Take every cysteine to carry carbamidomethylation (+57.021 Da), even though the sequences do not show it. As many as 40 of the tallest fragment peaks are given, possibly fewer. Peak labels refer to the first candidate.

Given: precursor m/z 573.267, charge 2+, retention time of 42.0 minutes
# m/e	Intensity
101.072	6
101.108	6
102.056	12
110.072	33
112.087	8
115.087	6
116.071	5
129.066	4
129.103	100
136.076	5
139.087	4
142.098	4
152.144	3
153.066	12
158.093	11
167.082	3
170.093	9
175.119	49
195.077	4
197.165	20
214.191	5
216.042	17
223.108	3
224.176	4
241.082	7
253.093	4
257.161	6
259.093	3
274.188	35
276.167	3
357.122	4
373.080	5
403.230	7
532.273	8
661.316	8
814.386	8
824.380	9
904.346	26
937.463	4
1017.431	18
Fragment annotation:
mz,ion
175.119,y1
274.188,y2
904.346,y6
1017.431,y7
216.042,imm. Y(ph)
102.056,imm. E
158.093,y1-NH3
112.087,imm. R-NH3
661.316,y5
532.273,y4
403.230,y3
101.108,a1
257.161,y2-NH3
214.191,a2
136.076,imm. Y
224.176,b2-H2O
Likeliest peptide: KIY(ph)EEEVR (very strong, 99%)
Modifications: phosphorylation on Y3 | Matched intensity: 46% | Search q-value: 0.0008 | Protein match: Glial fibrillary acidic protein (Gfap, P03995) | Location: 199-206 | Organism: Mus musculus | Precursor neutral mass: 1144.519 Da | Residues the ladder does not order: none

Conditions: The origin of the sample is Mus musculus. Recorded for this sample: method: TMT labelled, phosphopeptide enrichment, LC-MS/MS; extract: phosphotyrosine enrichment. Enzyme used for proteolysis: trypsin. Fragmentation type: HCD.